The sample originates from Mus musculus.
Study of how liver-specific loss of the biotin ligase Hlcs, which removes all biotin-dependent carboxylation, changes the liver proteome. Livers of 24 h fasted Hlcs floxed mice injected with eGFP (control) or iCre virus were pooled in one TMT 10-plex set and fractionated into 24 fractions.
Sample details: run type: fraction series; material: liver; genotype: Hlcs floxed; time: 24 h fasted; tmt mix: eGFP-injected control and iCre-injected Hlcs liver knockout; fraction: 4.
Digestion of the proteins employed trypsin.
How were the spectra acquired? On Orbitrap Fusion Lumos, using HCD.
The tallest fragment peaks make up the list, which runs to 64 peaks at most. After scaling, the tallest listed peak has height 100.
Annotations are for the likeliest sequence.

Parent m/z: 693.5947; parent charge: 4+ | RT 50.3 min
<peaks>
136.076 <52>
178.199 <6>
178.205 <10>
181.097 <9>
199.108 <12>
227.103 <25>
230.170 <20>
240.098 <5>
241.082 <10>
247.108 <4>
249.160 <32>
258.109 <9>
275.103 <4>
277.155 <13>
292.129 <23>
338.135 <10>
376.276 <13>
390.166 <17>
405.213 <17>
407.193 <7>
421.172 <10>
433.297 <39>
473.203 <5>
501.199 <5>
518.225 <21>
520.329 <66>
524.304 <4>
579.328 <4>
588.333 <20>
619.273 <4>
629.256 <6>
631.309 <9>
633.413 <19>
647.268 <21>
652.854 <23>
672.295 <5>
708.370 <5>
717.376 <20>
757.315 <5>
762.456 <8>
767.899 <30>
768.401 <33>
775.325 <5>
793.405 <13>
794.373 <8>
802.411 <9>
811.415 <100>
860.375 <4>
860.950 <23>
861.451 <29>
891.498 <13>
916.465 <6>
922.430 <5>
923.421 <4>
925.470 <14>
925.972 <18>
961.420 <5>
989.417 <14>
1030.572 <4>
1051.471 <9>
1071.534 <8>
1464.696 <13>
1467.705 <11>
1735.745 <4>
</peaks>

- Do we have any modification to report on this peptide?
  Reportable modification: yes; a TMT 6/10/11-plex tag on K21.

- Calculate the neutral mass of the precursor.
  2770.350 Da [(m/z − 1.00728) × 4].

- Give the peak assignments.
  - 376.276: y1
- 433.297: y2
- 520.329: y3
- 633.413: y4
- 762.456: y5
- 891.498: y6
- 524.304: y7++
- 588.333: y8++
- 652.854: y9++
- 717.376: y10++
- 767.899: y11++
- 811.415: y12++
- 860.950: y13++
- 925.470: y14++
- 277.155: b2
- 405.213: b3
- 631.309: b5
- 794.373: b6
- 922.430: b7
- 1051.471: b8
- 1030.572: y7-NH3
- 579.328: y8-H2O++
- 708.370: y10-H2O++
- 802.411: y12-H2O++
- 916.465: y14-H2O++
- 249.160: a2
- 199.108: int. PE-CO
- 227.103: int. PE
- 240.098: int. QE-H2O
- 258.109: int. QE
- 292.129: int. YQ
- 390.166: int. PEY
- 421.172: int. EYQ
- 518.225: int. YQPE
- 647.268: int. PEYQE
- 136.076: imm(Y)
- 230.170: cleaved tag
- 768.401: y11++ 13C
- 861.451: y13++ 13C
- 925.972: y14++ 13C

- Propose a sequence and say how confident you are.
  - LYQPEYQEVSTEEQREEISGK(+229.16) - 99%

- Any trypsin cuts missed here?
  1, namely after R15.

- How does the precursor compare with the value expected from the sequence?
  Calc. m/z 693.5948, error -0.1 ppm.